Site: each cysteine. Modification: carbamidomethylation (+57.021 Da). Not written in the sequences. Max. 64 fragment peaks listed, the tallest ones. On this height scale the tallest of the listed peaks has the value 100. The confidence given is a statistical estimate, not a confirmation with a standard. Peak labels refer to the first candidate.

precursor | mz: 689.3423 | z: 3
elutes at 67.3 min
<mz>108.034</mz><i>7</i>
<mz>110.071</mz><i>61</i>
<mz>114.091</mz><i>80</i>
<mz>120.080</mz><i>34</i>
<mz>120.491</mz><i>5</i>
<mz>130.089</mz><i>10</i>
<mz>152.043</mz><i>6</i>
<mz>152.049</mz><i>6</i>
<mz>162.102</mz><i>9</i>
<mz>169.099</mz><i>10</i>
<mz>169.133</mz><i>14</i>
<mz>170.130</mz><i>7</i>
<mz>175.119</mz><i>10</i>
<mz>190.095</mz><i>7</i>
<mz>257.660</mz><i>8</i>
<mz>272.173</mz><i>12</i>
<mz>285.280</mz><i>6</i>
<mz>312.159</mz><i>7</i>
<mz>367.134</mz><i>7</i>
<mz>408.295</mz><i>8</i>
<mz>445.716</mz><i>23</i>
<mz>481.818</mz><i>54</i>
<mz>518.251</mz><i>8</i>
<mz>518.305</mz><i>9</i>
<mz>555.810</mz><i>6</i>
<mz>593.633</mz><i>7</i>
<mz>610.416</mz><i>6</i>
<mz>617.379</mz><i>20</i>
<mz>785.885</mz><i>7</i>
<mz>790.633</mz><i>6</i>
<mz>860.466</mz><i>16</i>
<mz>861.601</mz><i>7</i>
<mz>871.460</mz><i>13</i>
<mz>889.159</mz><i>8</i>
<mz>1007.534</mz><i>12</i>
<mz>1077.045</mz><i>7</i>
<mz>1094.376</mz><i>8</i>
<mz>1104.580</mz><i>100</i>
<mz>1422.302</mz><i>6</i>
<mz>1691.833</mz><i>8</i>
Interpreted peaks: 175.119 -> y1; 272.173 -> y2; 518.305 -> y4; 617.379 -> y5; 860.466 -> y8; 1007.534 -> y9; 1104.580 -> y10; 114.091 -> a1; 367.134 -> DNH internal; 110.071 -> imm H; 120.080 -> imm F
Proposed peptide: [Acetyl]-VNGSPVDNHPFAGDVVFPR (confidence 0.90)
Modified residues: acetylation on the N-terminus; Theoretical neutral mass: 2065.0017 Da; Precursor mass error: +1.6 ppm; Explained intensity: 56%; Backbone bonds with an ion: 7 of 18; Precursor neutral mass: 2065.005 Da

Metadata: The biological material was derived from Homo sapiens. Cleaved with trypsin. Fragmentation by HCD.